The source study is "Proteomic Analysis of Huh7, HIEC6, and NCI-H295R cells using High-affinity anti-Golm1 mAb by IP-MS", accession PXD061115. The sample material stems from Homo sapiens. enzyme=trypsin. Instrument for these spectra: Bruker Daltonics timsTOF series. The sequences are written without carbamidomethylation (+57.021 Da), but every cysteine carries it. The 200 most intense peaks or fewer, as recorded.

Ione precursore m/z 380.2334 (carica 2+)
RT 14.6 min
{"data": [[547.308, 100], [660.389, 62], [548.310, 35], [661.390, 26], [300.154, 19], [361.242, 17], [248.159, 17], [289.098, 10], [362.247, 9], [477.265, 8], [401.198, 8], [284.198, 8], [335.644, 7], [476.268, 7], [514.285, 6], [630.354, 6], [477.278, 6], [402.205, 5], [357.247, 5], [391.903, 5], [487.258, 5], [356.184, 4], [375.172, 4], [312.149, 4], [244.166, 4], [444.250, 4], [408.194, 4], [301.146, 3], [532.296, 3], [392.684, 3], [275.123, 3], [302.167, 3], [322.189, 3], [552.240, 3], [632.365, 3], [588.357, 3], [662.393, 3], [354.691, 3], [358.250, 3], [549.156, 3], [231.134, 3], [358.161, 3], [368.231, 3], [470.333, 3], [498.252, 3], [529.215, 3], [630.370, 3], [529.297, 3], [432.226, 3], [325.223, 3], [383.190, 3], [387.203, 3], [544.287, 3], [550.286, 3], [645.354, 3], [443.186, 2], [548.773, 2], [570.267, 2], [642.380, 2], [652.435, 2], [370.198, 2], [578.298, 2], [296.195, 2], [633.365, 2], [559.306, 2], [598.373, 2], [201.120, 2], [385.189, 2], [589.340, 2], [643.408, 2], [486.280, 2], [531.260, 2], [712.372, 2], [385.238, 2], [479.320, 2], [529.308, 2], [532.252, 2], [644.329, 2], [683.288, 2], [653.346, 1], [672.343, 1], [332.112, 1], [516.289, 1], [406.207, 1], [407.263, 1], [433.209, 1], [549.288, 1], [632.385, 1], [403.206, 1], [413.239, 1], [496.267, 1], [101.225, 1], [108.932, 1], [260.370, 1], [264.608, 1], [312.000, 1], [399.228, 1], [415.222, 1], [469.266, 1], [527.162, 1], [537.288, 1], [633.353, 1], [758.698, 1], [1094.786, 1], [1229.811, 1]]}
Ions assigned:
y5 547.31
y6 660.39
y5 M+1 548.31
y6 M+1 661.39
int LAD 300.15
y3 361.24
y2 248.16
y3 M+1 362.25
int ADIT 401.20
b3 284.20
y4 476.27
y6-NH3 2+ 322.19
y6 M+2 662.39
y2-NH3 231.13
y5-H2O 529.30
y6-H2O 642.38
int LADI 413.24
Proposed peptide: VLADITK 0.99
Modified residues: none; Theoretical neutral mass: 758.4538 Da; Error: -2.0 ppm; Explained intensity: 59%; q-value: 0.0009; Measured neutral mass: 758.452 Da; Order taken from the database: T6-K7